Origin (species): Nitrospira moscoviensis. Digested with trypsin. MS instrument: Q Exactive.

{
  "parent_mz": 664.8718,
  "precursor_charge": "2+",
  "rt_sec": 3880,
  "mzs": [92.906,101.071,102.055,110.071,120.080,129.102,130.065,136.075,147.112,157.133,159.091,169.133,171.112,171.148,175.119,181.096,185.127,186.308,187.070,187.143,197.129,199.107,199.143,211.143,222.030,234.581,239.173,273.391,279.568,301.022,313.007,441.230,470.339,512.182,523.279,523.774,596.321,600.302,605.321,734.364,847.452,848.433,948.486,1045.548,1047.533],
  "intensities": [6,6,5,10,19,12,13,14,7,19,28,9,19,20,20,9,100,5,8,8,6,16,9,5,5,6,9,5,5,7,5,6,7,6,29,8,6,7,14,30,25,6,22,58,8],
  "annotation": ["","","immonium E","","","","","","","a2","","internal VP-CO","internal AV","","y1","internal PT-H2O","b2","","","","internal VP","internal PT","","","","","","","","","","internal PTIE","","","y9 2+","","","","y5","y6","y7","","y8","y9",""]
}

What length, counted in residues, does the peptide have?
12 residues in total.

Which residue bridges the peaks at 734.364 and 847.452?
Spacing 113.088 -> leucine or isoleucine (L/I), residue mass 113.084.

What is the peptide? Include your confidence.
IAVPTIEEVTTR
Conf.: very strong

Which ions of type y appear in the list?
y1, y5, y6, y7, y8 and y9.

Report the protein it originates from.
histidine kinase (NITMOv2_4074, A0A0K2GHM6), residues 185 to 196.